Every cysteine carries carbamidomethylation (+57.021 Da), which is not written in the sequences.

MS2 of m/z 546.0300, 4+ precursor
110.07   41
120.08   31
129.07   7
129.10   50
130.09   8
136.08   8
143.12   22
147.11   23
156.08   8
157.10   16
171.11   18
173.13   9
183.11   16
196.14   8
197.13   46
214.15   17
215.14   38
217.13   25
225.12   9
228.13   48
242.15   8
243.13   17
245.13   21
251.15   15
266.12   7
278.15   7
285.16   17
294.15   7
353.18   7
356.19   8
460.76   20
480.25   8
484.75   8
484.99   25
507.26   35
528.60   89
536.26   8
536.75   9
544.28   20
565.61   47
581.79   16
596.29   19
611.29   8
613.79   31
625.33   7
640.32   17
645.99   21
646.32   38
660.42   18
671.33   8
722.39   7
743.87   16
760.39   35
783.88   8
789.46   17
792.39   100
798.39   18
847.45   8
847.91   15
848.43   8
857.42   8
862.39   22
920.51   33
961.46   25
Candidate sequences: {"AGVQLEPFLHQVGGHMSVM[+15.9949]K": "85%", "AGVQLEPFLHQVGGHM[+15.9949]SVMK": "10%"}
Theoretical neutral mass: 2180.0871 Da; Intensity explained: 49%; Bonds covered: 12 of 19; Taxon: Homo sapiens; Residues the ladder does not order: A1-G2, L5-E6, F8-L9, H10-Q11, G13-H15, S17-V18
Marked peaks for the leading candidate:
110.07 immonium H
120.08 immonium F
129.07 b2
129.10 y1-H2O
130.09 y1-NH3
147.11 y1
228.13 b3
285.16 internal-GVQ
294.15 y2
356.19 b4
480.25 y4
528.60 y14³⁺
536.26 y10-H2O²⁺
536.75 y10-NH3²⁺
581.79 y11-CH4SO²⁺
611.29 y5
613.79 y11²⁺
722.39 internal-PFLHQV
743.87 y13²⁺
760.39 y14-CH4SO²⁺
783.88 y14-NH3²⁺
792.39 y14²⁺
798.39 y8-CH4SO
847.91 y15-H2O²⁺
862.39 y8
961.46 y9

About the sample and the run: Taxon: Homo sapiens. Digest: trypsin. Fragmented using HCD.